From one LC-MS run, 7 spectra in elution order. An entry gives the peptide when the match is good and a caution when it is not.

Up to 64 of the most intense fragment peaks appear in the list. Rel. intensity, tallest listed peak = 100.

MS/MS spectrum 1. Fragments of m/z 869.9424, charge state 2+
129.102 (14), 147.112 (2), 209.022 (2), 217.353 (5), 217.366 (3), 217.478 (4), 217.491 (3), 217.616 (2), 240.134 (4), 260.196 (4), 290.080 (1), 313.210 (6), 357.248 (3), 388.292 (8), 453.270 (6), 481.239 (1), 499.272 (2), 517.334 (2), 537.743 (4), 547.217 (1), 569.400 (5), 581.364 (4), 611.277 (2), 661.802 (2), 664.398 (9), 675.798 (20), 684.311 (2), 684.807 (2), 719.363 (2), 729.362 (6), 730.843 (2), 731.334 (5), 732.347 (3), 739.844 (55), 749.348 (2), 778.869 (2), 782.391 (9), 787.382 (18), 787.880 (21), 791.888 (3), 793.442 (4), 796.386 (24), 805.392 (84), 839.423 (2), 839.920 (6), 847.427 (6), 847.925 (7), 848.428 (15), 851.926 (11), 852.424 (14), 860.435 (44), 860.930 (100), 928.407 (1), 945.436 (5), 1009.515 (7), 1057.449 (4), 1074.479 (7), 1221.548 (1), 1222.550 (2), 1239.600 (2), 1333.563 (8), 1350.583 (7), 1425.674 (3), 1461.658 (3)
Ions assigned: -
Peptide candidates: no peptide assigned

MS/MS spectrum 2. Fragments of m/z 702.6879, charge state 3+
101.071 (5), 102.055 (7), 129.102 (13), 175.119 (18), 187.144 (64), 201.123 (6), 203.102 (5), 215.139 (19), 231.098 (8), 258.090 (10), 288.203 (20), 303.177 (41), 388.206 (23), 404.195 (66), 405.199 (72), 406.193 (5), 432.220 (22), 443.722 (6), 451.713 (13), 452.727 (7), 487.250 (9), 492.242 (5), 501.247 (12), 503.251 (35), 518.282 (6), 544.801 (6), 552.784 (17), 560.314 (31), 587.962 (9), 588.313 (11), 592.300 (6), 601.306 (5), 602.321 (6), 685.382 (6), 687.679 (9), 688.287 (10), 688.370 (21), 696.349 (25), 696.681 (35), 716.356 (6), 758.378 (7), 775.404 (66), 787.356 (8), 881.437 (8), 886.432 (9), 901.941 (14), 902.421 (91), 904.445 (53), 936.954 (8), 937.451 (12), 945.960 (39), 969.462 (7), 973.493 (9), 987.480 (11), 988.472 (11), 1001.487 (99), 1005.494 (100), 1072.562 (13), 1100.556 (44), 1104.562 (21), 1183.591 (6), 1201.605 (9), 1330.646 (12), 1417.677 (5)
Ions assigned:
imm. Q 101.071
imm. E 102.055
y1 175.119
a2 187.144
internal-VT 201.123
internal-ET-CO 203.102
b2 215.139
internal-ET 231.098
y2 303.177
y6++ 388.206
y3 432.220
y7-H2O++ 443.722
b8++ 451.713
y7++ 452.727
b9-H2O++ 492.242
b9++ 501.247
y8++ 503.251
y9++ 552.784
y4 560.314
y15+++ 587.962
b11-H2O++ 592.300
b11++ 601.306
y10++ 602.321
y5 688.370
parent-H2O+++ 696.349
parent-NH3+++ 696.681
b6 716.356
y6-NH3 758.378
y6 775.404
y15++ 881.437
y7-H2O 886.432
b16++ 901.941
b8 902.421
y7 904.445
y16-H2O++ 936.954
y16-NH3++ 937.451
y16++ 945.960
a9 973.493
y8-H2O 987.480
y8-NH3 988.472
b9 1001.487
y8 1005.494
a10 1072.562
b10 1100.556
y9 1104.562
b11-H2O 1183.591
b11 1201.605
b12 1330.646
b13 1417.677
Peptide candidates:
1) TIETRN(+0.98)GEVVTESQKEQR isolated at M+1 (fairly high, 90%)

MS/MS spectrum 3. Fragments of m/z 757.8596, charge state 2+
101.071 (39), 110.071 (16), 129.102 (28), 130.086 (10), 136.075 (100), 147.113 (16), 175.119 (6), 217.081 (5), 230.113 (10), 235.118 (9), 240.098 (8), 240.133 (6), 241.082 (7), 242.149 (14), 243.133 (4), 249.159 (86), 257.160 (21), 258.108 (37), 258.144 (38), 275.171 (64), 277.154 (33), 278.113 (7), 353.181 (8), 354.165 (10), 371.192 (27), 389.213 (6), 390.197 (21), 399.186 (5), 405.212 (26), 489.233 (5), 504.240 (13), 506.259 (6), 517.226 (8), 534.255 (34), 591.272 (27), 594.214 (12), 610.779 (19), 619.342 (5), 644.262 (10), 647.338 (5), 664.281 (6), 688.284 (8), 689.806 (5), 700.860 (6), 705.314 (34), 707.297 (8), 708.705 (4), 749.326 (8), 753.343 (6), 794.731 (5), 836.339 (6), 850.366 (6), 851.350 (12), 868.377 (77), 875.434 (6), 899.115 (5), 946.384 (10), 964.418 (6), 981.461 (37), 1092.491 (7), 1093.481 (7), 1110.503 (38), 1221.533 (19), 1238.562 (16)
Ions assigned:
imm. Q 101.071
y1-H2O 129.102
y1-NH3 130.086
imm. Y 136.075
y1 147.113
internal-QE-CO 230.113
internal-QE-H2O 240.098
internal-LQ 242.149
internal-EI 243.133
a2 249.159
y2-H2O 257.160
internal-QE 258.108
y2-NH3 258.144
y2 275.171
b2 277.154
internal-YN 278.113
internal-LQE-H2O 353.181
internal-LQE 371.192
y3 390.197
b3 405.212
y4 504.240
a4 506.259
b4-NH3 517.226
b4 534.255
y5 591.272
y10-H2O++ 610.779
a5 619.342
b5 647.338
y6-NH3 688.284
y6 705.314
y7-H2O 850.366
y7-NH3 851.350
y7 868.377
y8 981.461
y9-H2O 1092.491
y9-NH3 1093.481
y9 1110.503
y10-NH3 1221.533
y10 1238.562
Peptide candidates:
1) YLQEIYNSNN(+0.98)QK (fairly high, 95%)

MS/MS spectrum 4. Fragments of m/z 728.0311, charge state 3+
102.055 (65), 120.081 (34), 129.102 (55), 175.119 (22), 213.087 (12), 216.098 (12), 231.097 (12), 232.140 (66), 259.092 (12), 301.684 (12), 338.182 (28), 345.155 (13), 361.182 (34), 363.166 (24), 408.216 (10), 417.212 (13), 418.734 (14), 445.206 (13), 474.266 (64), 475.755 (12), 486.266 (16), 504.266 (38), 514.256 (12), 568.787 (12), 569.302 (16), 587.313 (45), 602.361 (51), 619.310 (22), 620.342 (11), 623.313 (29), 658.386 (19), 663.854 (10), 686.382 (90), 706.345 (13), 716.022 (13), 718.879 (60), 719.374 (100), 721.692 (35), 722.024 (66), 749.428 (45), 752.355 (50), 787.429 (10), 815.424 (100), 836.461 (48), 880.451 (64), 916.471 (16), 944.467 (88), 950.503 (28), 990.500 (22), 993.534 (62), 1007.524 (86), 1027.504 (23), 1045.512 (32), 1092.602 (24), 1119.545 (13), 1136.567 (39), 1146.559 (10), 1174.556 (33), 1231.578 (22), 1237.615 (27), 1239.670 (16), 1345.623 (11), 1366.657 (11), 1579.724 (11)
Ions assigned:
imm. E 102.055
imm. F 120.081
y1 175.119
internal-ET-H2O 213.087
internal-ET 231.097
y2 232.140
internal-EE 259.092
y5++ 301.684
y3 361.182
b7++ 408.216
y7++ 418.734
y4 474.266
y8++ 475.755
b4 486.266
y9++ 504.266
b9-H2O++ 514.256
y10++ 568.787
b5-H2O 569.302
b5 587.313
y5 602.361
y11++ 619.310
a6 658.386
b6 686.382
parent-H2O+++ 721.692
parent-NH3+++ 722.024
y6 749.428
a7 787.429
b7 815.424
y7 836.461
a8 916.471
b8 944.467
y8 950.503
y9-NH3 990.500
y9 1007.524
b9-H2O 1027.504
b9 1045.512
y10-NH3 1119.545
y10 1136.567
a10 1146.559
b10 1174.556
b11 1231.578
y11 1237.615
b12 1345.623
y12 1366.657
b14 1579.724
Peptide candidates:
1) RLSETVEETEGNSFKLEGR isolated at M+1 (high, 99%)

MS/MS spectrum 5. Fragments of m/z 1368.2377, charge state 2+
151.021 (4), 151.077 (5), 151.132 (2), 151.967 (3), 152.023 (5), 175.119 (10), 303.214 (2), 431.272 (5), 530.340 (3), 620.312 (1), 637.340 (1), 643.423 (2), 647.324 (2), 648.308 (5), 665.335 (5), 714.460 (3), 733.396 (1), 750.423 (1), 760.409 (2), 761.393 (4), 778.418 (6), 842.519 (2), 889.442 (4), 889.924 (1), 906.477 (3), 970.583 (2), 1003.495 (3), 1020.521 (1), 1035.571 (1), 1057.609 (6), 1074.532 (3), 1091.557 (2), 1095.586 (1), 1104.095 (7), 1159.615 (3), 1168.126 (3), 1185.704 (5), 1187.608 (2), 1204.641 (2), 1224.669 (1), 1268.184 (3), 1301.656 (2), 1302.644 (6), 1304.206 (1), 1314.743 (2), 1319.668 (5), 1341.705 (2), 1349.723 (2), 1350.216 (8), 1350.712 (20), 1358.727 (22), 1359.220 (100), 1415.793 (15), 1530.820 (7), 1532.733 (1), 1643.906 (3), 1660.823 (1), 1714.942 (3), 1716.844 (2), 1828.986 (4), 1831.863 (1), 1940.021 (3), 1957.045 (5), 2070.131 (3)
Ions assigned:
y1 175.119
y2 303.214
y3 431.272
y4 530.340
a6 637.340
y5 643.423
b6-H2O 647.324
b6-NH3 648.308
b6 665.335
y6 714.460
a7 750.423
b7-H2O 760.409
b7-NH3 761.393
b7 778.418
y7 842.519
b8 906.477
y8 970.583
b9-NH3 1003.495
b9 1020.521
y18++ 1035.571
y9 1057.609
b10-NH3 1074.532
b10 1091.557
y19-NH3++ 1095.586
y19++ 1104.095
y20-NH3++ 1159.615
y20++ 1168.126
y10 1185.704
b11-NH3 1187.608
b11 1204.641
y21++ 1224.669
y22++ 1268.184
b12-H2O 1301.656
b12-NH3 1302.644
y11 1314.743
b12 1319.668
parent-H2O++ 1358.727
parent-NH3++ 1359.220
y12 1415.793
y13 1530.820
b14-NH3 1532.733
y14 1643.906
b15-NH3 1660.823
y15 1714.942
y16 1828.986
y17-NH3 1940.021
y17 1957.045
y18 2070.131
Peptide candidates:
1) QASIQHIQNAIDTEKSQQALVQKR isolated at M+1 (high, 99%)

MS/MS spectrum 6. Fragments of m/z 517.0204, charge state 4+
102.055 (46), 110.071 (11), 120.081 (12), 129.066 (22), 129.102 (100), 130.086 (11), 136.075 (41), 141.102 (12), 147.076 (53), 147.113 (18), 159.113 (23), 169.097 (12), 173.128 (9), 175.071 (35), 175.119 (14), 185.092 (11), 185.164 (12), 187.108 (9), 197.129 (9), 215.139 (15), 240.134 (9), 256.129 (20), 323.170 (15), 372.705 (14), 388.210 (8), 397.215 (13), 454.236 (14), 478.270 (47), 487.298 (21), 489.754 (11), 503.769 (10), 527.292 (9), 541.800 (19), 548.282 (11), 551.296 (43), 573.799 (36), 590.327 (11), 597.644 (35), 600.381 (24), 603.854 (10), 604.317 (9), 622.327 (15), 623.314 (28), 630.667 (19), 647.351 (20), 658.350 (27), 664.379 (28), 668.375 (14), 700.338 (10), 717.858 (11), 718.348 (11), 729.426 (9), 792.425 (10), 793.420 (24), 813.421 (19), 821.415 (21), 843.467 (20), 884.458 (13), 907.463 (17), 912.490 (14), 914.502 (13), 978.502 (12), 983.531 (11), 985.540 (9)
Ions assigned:
imm. E 102.055
y1-H2O 129.102
y1-NH3 130.086
imm. Y 136.075
internal-PA-CO 141.102
a2 147.076
y1 147.113
internal-SV-CO 159.113
internal-PA 169.097
b2 175.071
internal-SV 187.108
internal-LT-H2O 197.129
internal-LT 215.139
internal-PAA 240.134
b3-H2O 256.129
y6-H2O++ 388.210
y6++ 397.215
y7++ 454.236
y4-CH4SO 487.298
y8++ 489.754
y10-CH4SO++ 541.800
internal-LDRY 548.282
y4 551.296
y10++ 573.799
y11-CH4SO++ 590.327
y15+++ 597.644
y5-CH4SO 600.381
y11++ 622.327
y16+++ 630.667
y5-NH3 647.351
b6 658.350
y5 664.379
y6-CH4SO 729.426
y6 793.420
b7 821.415
y7-CH4SO 843.467
y7 907.463
y8-CH4SO 914.502
y8 978.502
y9-CH4SO 985.540
Peptide candidates:
1) SSVLDRYPPAANELTM(+15.99)RK isolated at M+1 (high, 99%)

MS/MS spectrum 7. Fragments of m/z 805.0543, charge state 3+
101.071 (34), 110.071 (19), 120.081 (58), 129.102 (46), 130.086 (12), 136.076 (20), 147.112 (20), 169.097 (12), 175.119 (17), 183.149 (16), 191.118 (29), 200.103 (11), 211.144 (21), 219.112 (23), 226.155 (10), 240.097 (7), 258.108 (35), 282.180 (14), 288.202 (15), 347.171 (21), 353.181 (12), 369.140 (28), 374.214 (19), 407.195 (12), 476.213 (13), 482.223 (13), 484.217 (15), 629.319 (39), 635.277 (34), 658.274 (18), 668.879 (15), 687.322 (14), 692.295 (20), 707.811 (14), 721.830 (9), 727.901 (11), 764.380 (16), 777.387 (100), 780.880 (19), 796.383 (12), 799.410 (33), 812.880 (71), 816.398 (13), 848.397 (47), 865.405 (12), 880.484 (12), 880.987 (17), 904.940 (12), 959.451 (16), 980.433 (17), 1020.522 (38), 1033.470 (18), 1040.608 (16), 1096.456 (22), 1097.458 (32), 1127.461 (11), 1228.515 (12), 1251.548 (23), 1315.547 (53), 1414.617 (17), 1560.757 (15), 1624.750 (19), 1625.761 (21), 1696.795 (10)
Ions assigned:
imm. Q 101.071
imm. F 120.081
y1-H2O 129.102
y1-NH3 130.086
y1 147.112
a2 191.118
b2 219.112
internal-IAP 282.180
b3 347.171
y3 407.195
b4 476.213
y11++ 658.274
y12++ 707.811
y14-CH4SO++ 780.880
y14++ 812.880
y15-CH4SO++ 816.398
y15++ 848.397
y7 865.405
y16++ 904.940
y8 980.433
y9 1127.461
y10 1228.515
y11-CH4SO 1251.548
y11 1315.547
y12 1414.617
y14-CH4SO 1560.757
y14 1624.750
y14 iso1 1625.761
Peptide candidates:
1) FAQEQIAPLVSTM(+15.99)DENSKMEK isolated at M+1 (high, 99%)

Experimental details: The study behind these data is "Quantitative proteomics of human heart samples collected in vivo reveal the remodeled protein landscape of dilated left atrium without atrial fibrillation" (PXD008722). The sample comes from Homo sapiens. Experimental condition: material: right atrium biopsy; clinical group: mitral valve regurgitation; fraction: 9. The proteins were cleaved with trypsin. The fragmentation method was HCD, and the measurements were made on Q Exactive.